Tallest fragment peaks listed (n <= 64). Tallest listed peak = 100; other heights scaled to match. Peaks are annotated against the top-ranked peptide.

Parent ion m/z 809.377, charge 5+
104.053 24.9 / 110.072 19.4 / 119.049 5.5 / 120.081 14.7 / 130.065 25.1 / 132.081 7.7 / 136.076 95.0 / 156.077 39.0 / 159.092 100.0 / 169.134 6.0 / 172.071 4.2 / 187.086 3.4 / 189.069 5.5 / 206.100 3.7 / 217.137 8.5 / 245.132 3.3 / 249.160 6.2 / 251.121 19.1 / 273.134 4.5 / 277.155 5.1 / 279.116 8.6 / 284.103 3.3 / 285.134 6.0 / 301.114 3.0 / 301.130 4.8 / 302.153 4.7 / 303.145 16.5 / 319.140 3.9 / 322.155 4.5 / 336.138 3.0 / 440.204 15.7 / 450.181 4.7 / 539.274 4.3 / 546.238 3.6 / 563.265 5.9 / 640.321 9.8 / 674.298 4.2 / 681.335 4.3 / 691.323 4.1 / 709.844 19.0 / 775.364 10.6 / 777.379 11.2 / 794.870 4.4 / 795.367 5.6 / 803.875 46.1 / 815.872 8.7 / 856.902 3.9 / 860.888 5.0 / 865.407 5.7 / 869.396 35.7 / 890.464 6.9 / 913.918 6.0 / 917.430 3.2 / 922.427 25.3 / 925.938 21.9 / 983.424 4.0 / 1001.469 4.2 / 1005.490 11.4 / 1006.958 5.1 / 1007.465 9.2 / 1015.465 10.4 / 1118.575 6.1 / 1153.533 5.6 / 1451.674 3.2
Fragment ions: 156.077 (y1 +H), 303.145 (y2 +F), 440.204 (y3 +H), 539.274 (y4 +V), 640.321 (y5 +T), 777.379 (y6 +H), 890.464 (y7 +L), 1005.490 (y8 +D), 1118.575 (y9 +I), 681.335 (y11^2 +NE), 709.844 (y12^2 +G), 775.364 (y13^2 +M), 803.875 (y14^2 +G), 869.396 (y15^2 +M), 925.938 (y16^2 +L), 1007.465 (y17^2 +Y), 279.116 (b2 +MF), 336.138 (b3 +G), 450.181 (b4 +N), 563.265 (b5 +L), 691.323 (b6 +Q), 815.872 (b15^2), 865.407 (b16^2 +V), 922.427 (b17^2 +N), 1015.465 (b18^2 +W), 1153.533 (b20^2 +YL), 285.134 (y2-H2O), 794.870 (y14-H2O^2), 795.367 (y14-NH3^2), 860.888 (y15-NH3^2), 917.430 (y16-NH3^2), 546.238 (b5-NH3), 674.298 (b6-NH3), 913.918 (b17-NH3^2), 1006.958 (b18-NH3^2), 251.121 (a2), 172.071 (internal GN), 189.069 (internal MG), 217.137 (internal LM-CO), 245.132 (internal LM), 249.160 (internal YL-CO), 273.134 (internal NW-CO), 277.155 (internal YL), 301.114 (internal GNE), 301.130 (internal NW), 302.153 (internal LMG), 319.140 (internal FGN), 104.053 (M immonium), 110.072 (H immonium), 120.081 (F immonium), 136.076 (Y immonium), 159.092 (W immonium)
Call: MFGNLQGLTMHVGDEVNWYLMGMGNEIDLHTVHFH
How sure: 99%
Not ruled out: none
PTMs: none; Formula: C180H264N48O51S4; Theoretical neutral mass: 4041.8423 Da; Matched intensity: 91%; Bond coverage: 24 of 34; Protein match: Ceruloplasmin (CP, P00450); Residues: 965-999; Organism: Homo sapiens; Order not shown by the fragments: M1-F2, G7-E15, N25-E26

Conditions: Taxonomy: Homo sapiens. Experimental condition: material: blood plasma. Fragmentation | HCD.